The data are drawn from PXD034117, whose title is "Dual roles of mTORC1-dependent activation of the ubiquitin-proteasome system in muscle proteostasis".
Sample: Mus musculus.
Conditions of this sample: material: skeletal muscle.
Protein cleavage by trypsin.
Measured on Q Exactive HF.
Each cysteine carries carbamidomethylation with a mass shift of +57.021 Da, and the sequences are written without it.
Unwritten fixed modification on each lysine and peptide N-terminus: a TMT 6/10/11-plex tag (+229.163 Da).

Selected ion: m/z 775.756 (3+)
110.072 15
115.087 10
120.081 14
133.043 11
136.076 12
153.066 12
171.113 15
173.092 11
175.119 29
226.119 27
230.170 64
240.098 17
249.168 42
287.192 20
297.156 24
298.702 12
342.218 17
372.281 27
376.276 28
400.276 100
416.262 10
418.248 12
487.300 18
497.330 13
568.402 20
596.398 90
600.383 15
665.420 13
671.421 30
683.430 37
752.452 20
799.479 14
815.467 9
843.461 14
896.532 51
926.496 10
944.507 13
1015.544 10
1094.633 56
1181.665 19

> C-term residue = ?
Arginine, i.e. R.

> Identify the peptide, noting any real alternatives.
GLPVSCTAESPTPQALAAGIR
Reliability: 99%

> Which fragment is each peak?
175.119 y1
416.262 y4
487.300 y5
600.383 y6
671.421 y7
799.479 y8
896.532 y9
1094.633 y11
1181.665 y12
287.192 b1
400.276 b2
497.330 b3
596.398 b4
683.430 b5
843.461 b6
944.507 b7
1015.544 b8
665.420 b5-H2O
926.496 b7-H2O
372.281 a2
568.402 a4
815.467 a6
171.113 int GI
173.092 int TA
226.119 int PQ
297.156 int PQA
133.043 imm. C(cam)
230.170 intact tag

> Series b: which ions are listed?
b1, b2, b3, b4, b5, b6, b7 and b8.

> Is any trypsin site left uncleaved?
No.

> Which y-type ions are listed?
y1, y4, y5, y6, y7, y8, y9, y11 and y12.

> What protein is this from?
Uroporphyrinogen-III synthase (Uros, P51163), residues 236 to 256.